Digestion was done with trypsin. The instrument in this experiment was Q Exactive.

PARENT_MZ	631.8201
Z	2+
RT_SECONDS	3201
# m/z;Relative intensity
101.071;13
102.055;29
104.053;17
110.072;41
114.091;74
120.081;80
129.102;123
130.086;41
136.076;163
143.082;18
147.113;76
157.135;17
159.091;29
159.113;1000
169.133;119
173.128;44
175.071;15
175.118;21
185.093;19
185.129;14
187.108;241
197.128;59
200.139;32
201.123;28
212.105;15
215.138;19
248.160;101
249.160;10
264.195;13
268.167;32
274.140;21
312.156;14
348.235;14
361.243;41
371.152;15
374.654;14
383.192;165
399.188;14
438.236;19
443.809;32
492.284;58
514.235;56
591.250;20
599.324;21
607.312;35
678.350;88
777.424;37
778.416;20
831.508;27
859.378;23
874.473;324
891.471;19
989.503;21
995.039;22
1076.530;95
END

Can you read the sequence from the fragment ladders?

The precursor m/z of 631.8201 at charge 2+ translates to a neutral mass of 1261.626 Da.

For the y series, read from the C-terminus and start from water plus a proton (19.018):
y1 147.113: +128.095 = K
y2 248.160: +101.047 = T
y3 361.243: +113.083 = L/I
y4 492.284: +131.041 = M
y5 607.312: +115.028 = D
y6 678.350: +71.038 = A
y7 777.424: +99.074 = V
y8 874.473: +97.049 = P
y9 989.503: +115.030 = D
y10 1076.530: +87.027 = S
Going from the last y ion to the whole peptide (MH+): 186.10 = a gap (could be S + V, in either order)

b-ion ladder, read starting at the N-terminus, from a single proton (1.007):
b2 187.108: +186.101 = a gap (could be S + V, in either order)
b3 274.140: +87.032 = S

Sequence with mass gaps: <186.101>SDPVADMLTK. Any L could be I.

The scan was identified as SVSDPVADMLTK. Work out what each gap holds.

SV weighs 186.100, for the gap of 186.101.
Calculated mass 1261.622 Da; observed 1261.626 Da.

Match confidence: firm
Peak labels:
104.053,immonium M
129.102,y(1)-H2O
130.086,y(1)-NH3
147.113,y(1)
159.113,a(2)
169.133,int PV-CO
187.108,b(2)
197.128,int PV
215.138,int LT
248.160,y(2)
268.167,int PVA
274.140,b(3)
312.156,int DPV
361.243,y(3)
371.152,b(4)-H2O
383.192,int DPVA
399.188,int VSDP
492.284,y(4)
514.235,int PVADM
607.312,y(5)
678.350,y(6)
777.424,y(7)
874.473,y(8)
989.503,y(9)
1076.530,y(10)